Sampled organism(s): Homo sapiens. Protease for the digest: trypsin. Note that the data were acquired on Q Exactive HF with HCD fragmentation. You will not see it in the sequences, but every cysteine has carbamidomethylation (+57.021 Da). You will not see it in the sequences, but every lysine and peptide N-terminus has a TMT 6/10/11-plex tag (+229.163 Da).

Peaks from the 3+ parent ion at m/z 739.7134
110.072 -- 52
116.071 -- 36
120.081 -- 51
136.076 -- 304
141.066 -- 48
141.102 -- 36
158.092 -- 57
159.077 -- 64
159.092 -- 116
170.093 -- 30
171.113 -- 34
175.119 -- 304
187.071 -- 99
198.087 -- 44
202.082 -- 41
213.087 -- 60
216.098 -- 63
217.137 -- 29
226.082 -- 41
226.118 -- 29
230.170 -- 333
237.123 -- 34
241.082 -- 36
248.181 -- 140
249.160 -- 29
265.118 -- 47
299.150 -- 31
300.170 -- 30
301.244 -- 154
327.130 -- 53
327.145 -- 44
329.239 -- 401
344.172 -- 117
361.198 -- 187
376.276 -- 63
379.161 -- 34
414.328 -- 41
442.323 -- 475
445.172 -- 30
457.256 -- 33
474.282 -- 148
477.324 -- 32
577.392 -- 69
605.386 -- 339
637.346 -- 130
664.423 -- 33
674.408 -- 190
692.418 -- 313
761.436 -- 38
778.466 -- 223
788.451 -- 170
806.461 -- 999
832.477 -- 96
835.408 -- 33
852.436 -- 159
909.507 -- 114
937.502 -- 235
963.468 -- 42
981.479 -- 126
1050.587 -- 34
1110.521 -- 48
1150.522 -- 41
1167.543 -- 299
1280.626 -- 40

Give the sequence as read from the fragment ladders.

The precursor is at m/z 739.7134, its charge is 3+, and its neutral mass is 2216.118 Da.

y ladder from the C-terminus, baseline water + proton = 19.018:
y1 175.119: +156.101 = R
y2 361.198: +186.079 = W
y3 474.282: +113.084 = L/I
y4 637.346: +163.064 = Y
y6 852.436: +215.090 = maybe N + T, or Q + S; order not shown
y7 981.479: +129.043 = E
y8 1110.521: +129.042 = E
y9 1167.543: +57.022 = G
y10 1280.626: +113.083 = L/I
Gap from the last y ion to MH+: 936.50 = unidentified residues

b series, read from the N-terminus, beginning at a proton (1.007):
b1 329.239: +328.232 = V with the terminal +229.16
b2 442.323: +113.084 = L/I
b3 605.386: +163.063 = Y
b4 692.418: +87.032 = S
b5 806.461: +114.043 = N
b6 937.502: +131.041 = M
b7 1050.587: +113.085 = L/I

So far the sequence reads VLYSNMLGEE[215.090 Da]YLWR, with masses in place of the unread parts. L = Leu or Ile.

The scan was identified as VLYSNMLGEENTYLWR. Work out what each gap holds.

215.090 = NT (calculated 215.091)
Calculated mass 2216.114 Da; observed 2216.118 Da.

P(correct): 99%
Peak labels:
136.076,imm Y
158.092,y1-17
159.077,internal-GE-28
159.092,imm W
171.113,internal-LG
175.119,y1
187.071,internal-GE
198.087,internal-NT-18
202.082,internal-SN
216.098,internal-NT
230.170,whole tag
237.123,internal-TY-28
265.118,internal-TY
300.170,internal-LW
301.244,a1
329.239,b1
344.172,y2-17
361.198,y2
379.161,internal-NTY
414.328,a2
442.323,b2
457.256,y3-17
474.282,y3
577.392,a3
605.386,b3
637.346,y4
664.423,a4
674.408,b4-18
692.418,b4
778.466,a5
788.451,b5-18
806.461,b5
835.408,y6-17
852.436,y6
909.507,a6
937.502,b6
963.468,y7-18
981.479,y7
1050.587,b7
1110.521,y8
1150.522,y9-17
1167.543,y9
1280.626,y10